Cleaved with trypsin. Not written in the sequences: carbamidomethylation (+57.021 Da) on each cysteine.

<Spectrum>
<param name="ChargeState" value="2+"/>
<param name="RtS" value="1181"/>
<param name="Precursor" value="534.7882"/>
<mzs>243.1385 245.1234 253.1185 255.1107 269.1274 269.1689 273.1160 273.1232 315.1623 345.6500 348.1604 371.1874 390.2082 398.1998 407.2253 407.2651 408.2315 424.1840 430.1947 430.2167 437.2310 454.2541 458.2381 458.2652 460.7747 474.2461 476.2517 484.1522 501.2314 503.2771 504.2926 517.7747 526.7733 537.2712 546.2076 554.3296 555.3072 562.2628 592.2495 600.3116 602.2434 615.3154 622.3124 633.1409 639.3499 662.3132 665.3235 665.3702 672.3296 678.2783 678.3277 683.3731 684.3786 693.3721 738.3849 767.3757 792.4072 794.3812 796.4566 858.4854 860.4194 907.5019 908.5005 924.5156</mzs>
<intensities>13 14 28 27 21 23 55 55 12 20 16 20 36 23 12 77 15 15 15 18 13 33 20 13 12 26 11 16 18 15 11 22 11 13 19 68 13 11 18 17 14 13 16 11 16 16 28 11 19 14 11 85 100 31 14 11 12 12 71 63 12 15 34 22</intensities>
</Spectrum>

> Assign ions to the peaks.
[(407.2651, "y3 +FLK"), (554.3296, "y4 +F"), (683.3731, "y5 +E"), (796.4566, "y6 +I"), (924.5156, "y7 +Q"), (273.1160, "b3 +SGQ"), (662.3132, "b6 +IEF"), (665.3702, "y5-18"), (907.5019, "y7-17"), (454.2541, "y7-17^2"), (255.1107, "b3-18"), (245.1234, "a3"), (424.1840, "internal EFF"), (537.2712, "internal IEFF")]

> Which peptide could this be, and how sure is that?
SGQIEFFLK 0.99

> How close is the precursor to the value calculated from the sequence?
Calculated m/z 534.7898 implies an error of -3.1 ppm.

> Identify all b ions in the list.
b3 and b6.

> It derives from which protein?
Uncharacterized protein YJL132W (YJL132W, P47014), residues 620 to 628.

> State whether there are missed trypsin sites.
The peptide contains none.